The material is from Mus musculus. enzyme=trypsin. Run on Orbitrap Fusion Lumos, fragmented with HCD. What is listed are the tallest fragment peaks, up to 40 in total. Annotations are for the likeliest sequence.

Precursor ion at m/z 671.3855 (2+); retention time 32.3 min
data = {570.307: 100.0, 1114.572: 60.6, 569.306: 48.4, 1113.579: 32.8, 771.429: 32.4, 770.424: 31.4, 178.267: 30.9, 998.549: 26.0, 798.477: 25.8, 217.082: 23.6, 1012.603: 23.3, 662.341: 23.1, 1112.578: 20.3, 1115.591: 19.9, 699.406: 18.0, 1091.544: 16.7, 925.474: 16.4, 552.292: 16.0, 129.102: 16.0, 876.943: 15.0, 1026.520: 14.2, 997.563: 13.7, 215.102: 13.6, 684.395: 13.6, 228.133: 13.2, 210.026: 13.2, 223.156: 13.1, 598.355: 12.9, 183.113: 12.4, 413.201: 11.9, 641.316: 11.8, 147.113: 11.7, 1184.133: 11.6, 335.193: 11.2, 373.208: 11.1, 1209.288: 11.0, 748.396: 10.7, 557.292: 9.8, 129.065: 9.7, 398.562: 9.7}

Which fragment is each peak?
147.113  y1
373.208  y3
598.355  y5
699.406  y6
798.477  y7
1012.603  y9
217.082  b2
129.102  y1-H2O
413.201  b4-H2O

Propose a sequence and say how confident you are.
SEITLVTPKPEK
P(correct): 99%
Looks chimeric with: GAVDGGLSIPHSTK/2 at m/z 669.85, with b2 129.065, b3 228.133, y3 335.193, y5 569.306, b12 1091.544